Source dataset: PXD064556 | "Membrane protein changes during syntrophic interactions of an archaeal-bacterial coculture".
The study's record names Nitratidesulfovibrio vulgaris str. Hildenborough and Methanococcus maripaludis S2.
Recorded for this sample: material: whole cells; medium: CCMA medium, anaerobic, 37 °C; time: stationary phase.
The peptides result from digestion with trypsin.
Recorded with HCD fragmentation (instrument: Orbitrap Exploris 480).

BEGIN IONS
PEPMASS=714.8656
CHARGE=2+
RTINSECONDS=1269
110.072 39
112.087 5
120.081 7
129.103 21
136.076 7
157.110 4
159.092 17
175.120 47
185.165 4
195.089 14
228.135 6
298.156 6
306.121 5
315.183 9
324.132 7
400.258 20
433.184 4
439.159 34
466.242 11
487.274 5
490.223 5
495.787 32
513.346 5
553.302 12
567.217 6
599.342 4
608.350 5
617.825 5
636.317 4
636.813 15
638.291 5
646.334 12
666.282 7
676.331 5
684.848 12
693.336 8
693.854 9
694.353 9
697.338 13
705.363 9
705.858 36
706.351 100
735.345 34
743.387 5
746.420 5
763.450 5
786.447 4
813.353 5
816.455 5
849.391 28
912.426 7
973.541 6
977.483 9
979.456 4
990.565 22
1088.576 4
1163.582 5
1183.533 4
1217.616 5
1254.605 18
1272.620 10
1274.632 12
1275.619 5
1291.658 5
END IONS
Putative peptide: HGEDQVFVWRR
Est. probability: 99%
Molecular formula: C64H93N21O17; Bonds covered: 9 of 10; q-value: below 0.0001; Protein: 2,3-bisphosphoglycerate-dependent phosphoglycerate mutase (gpmA, Q727C0); Protein positions: 105-115; Taxon: Nitratidesulfovibrio vulgaris; Neutral mass: 1427.717 Da; Order not fixed by the main ion series: W9-R10
Identified fragments:
110.07 → Imm-H
112.09 → Imm-R-NH3
120.08 → Imm-F
157.11 → y1-H2O
159.09 → Imm-W
175.12 → y1
195.09 → b2
228.14 → internal QV
306.12 → b3-H2O
324.13 → b3
439.16 → b4
487.27 → y7-NH3 2+
495.79 → y7 2+
553.30 → y8 2+
567.22 → b5
599.34 → y4-NH3
617.83 → y9 2+
638.29 → a6
646.33 → y10 2+
666.28 → b6
705.86 → p-H2O 2+
706.35 → p-NH3 2+
813.35 → b7
912.43 → b8
973.54 → y7-NH3
990.57 → y7
1088.58 → y8-NH3
1217.62 → y9-NH3
1254.61 → b10
1274.63 → y10-NH3
1291.66 → y10